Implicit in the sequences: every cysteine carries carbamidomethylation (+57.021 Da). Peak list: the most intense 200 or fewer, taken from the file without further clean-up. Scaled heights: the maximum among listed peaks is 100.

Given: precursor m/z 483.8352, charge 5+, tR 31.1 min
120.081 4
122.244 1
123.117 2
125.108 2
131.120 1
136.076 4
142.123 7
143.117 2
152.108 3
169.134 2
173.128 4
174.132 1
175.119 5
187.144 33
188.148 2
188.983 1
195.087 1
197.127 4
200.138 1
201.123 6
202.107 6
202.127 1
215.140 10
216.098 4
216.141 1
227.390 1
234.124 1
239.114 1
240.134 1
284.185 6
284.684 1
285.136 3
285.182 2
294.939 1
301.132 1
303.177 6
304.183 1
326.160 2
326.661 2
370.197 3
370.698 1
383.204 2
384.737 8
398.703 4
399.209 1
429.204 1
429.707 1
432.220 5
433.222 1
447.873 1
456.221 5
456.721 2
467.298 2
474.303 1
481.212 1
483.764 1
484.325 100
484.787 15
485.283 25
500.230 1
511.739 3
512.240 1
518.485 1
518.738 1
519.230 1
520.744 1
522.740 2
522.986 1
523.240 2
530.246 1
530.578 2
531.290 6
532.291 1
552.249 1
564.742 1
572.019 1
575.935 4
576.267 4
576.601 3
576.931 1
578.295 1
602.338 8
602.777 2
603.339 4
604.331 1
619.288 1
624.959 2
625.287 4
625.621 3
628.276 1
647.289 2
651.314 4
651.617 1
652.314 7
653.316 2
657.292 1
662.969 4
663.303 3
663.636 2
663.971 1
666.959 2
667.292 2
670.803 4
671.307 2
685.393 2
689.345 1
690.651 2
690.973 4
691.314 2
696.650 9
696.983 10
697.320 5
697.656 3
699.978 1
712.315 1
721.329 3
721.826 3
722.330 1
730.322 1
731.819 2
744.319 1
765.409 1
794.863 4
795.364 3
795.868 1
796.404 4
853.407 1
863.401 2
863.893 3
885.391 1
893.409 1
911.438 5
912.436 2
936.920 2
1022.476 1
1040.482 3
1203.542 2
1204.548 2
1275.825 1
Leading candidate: LTLTNFHFTHYEN[Deamidated]GHAVEQR
How sure: firm
Mods: deamidation on N13; Chemical formula: C108H155N31O33; Calculated mass: 2414.1404 Da; Precursor mass error: -0.3 ppm; Explained intensity: 43%; Cleavages seen: 17 of 19; Organism: Escherichia coli; Residues whose order the peaks leave open: L1-T2, H15-A16
Peaks accounted for: 175.12 (y1) | 303.18 (y2) | 432.22 (y3) | 531.29 (y4) | 370.20 (y6^2) | 796.40 (y7) | 398.70 (y7^2) | 911.44 (y8) | 456.22 (y8^2) | 1040.48 (y9) | 520.74 (y9^2) | 1203.54 (y10) | 670.80 (y11^2) | 721.33 (y12^2) | 481.21 (y12^3) | 794.86 (y13^2) | 530.25 (y13^3) | 863.40 (y14^2) | 575.94 (y14^3) | 936.92 (y15^2) | 624.96 (y15^3) | 662.97 (y16^3) | 696.65 (y17^3) | 215.14 (b2) | 893.41 (y8-18) | 1022.48 (y9-18) | 511.74 (y9-18^2) | 712.32 (y12-18^2) | 197.13 (b2-18) | 187.14 (a2) | 195.09 (int(GH)) | 216.10 (int(TN)) | 239.11 (int(TH)) | 285.14 (int(FH)) | 301.13 (int(HY)) | 500.23 (int(TNFH)) | 523.24 (int(HFTH)) | 120.08 (imm F) | 136.08 (imm Y) | 188.15 (a2 isotope) | 216.14 (b2 isotope) | 304.18 (y2 isotope) | 370.70 (y6^2 isotope) | 399.21 (y7^2 isotope) | 433.22 (y3 isotope) | 456.72 (y8^2 isotope) | 512.24 (y9-18^2 isotope) | 530.58 (y13^3 isotope) | 532.29 (y4 isotope) | 576.27 (y14^3 isotope) | 576.60 (y14^3 2nd isotope) | 576.93 (y14^3 3rd isotope) | 663.30 (y16^3 isotope) | 663.64 (y16^3 2nd isotope) | 663.97 (y16^3 3rd isotope) | 671.31 (y11^2 isotope) | 696.98 (y17^3 isotope) | 697.32 (y17^3 2nd isotope) | 697.66 (y17^3 3rd isotope) | 721.83 (y12^2 isotope) | 722.33 (y12^2 2nd isotope) | 795.36 (y13^2 isotope) | 795.87 (y13^2 2nd isotope) | 912.44 (y8 isotope) | 1204.55 (y10 isotope)

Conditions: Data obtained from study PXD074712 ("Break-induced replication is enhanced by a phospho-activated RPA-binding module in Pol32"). The study's record names Escherichia coli and Saccharomyces cerevisiae. Sample conditions: material: recombinant Trx-Pol32 RBM (aa 248-264) fusion protein expressed in E. coli; treatment: in vitro kinase reaction with TAP-tagged Cdc5. The protease here was trypsin. Spectra were acquired by HCD fragmentation; the instrument was Orbitrap Exploris 480.